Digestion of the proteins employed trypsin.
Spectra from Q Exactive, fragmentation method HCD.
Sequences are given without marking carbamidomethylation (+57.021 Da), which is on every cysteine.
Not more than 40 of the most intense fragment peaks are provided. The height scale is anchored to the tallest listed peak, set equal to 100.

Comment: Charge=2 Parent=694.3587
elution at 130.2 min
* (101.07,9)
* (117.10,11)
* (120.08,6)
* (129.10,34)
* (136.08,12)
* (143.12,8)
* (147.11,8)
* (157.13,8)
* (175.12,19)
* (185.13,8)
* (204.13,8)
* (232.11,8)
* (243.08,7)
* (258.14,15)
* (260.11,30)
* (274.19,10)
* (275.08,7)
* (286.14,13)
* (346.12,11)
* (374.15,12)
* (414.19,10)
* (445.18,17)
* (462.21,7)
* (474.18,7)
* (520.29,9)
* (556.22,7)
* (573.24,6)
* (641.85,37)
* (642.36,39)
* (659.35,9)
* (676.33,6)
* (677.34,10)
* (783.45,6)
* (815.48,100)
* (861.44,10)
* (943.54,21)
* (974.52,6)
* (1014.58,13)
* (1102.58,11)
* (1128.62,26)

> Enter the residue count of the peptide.
12 residues in total.

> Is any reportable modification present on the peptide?
No, nothing to report.

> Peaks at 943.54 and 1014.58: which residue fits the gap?
Observed difference: 71.04. Matching residue: alanine (A). Residue mass: 71.04.

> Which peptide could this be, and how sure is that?
VCNAQPVVLMTR
Posterior probability: 0.99

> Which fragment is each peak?
* 101.07 = imm. Q
* 175.12 = y1
* 232.11 = a2
* 260.11 = b2
* 275.08 = int CN
* 346.12 = int CNA
* 374.15 = b3
* 445.18 = b4
* 474.18 = int CNAQ
* 520.29 = y4
* 556.22 = b5-NH3
* 573.24 = b5
* 815.48 = y7
* 943.54 = y8
* 1014.58 = y9
* 1128.62 = y10

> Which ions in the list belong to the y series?
y1, y4, y7, y8, y9 and y10.

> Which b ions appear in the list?
b2, b3, b4 and b5.

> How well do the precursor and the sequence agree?
Calc. m/z 694.3629, error -6.0 ppm.

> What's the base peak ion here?
The signal at m/z 815.48 corresponds to y7, namely the last 7 residues (PVVLMTR), charge 1+.